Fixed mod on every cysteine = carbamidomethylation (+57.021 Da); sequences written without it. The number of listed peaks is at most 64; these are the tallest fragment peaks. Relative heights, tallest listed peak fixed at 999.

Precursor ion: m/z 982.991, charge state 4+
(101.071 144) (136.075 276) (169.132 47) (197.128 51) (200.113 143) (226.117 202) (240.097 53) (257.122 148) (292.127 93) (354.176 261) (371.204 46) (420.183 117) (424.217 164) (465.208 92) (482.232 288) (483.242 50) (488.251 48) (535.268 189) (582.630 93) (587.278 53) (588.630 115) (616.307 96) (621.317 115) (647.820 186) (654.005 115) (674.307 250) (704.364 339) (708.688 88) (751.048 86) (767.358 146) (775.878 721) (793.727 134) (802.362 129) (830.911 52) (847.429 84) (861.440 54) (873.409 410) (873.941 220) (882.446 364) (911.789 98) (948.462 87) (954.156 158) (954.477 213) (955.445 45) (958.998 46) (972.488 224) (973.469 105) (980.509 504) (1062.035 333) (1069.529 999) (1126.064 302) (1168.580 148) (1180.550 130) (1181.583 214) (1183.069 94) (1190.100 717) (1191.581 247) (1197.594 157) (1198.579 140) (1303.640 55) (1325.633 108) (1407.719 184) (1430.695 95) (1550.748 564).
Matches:
1. [Carbamyl]-RPLEQQQPHHIPTSAPVYQQPQQQPVAQSYGGYK [almost certain, 99%]
Modifications: carbamylation on the N-terminus | Elemental formula: C174H262N52O53 | Explained intensity: 86%
Matched peaks: 101.071 is Q immonium; 136.075 is Y immonium; 169.132 is int(PV-CO); 197.128 is int(PV); 200.113 is b1; 226.117 is int(QP); 257.122 is int(QQ); 292.127 is int(YQ); 354.176 is int(QQP); 420.183 is int(YQQ); 424.217 is y4; 482.232 is int(QQQP); 488.251 is int(PVYQ); 535.268 is y10²⁺; 587.278 is y5; 588.630 is b15³⁺; 616.307 is int(PVYQQ); 647.820 is b10²⁺; 654.005 is b17³⁺; 674.307 is y6; 704.364 is b11²⁺; 751.048 is b19³⁺; 767.358 is y14-NH3²⁺; 775.878 is y14²⁺; 793.727 is b20³⁺; 802.362 is y7; 830.911 is y15-H2O²⁺; 873.409 is y8; 873.941 is b15-NH3²⁺; 882.446 is b15²⁺; 954.156 is b24³⁺; 954.477 is y9-H2O; 955.445 is y9-NH3; 972.488 is y9; 980.509 is b17²⁺; 1062.035 is b18²⁺; 1069.529 is y10; 1126.064 is b19²⁺; 1180.550 is y11-NH3; 1181.583 is b20-NH3²⁺; 1190.100 is b20²⁺; 1197.594 is y11; 1325.633 is y12; 1407.719 is b11; 1430.695 is b24²⁺; 1550.748 is y14

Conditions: Source species: Homo sapiens. Sample details: material: cultured cells; method: SILAC triplex (light, medium, heavy), Q Exactive HCD DDA; mixed cell types: embryonic stem cells, embryonic stem cell-derived MSC, bone marrow-derived MSC; extract: cytosolic protein fraction; fraction: 10. Protein digestion was performed with trypsin. Method used for fragmentation: HCD.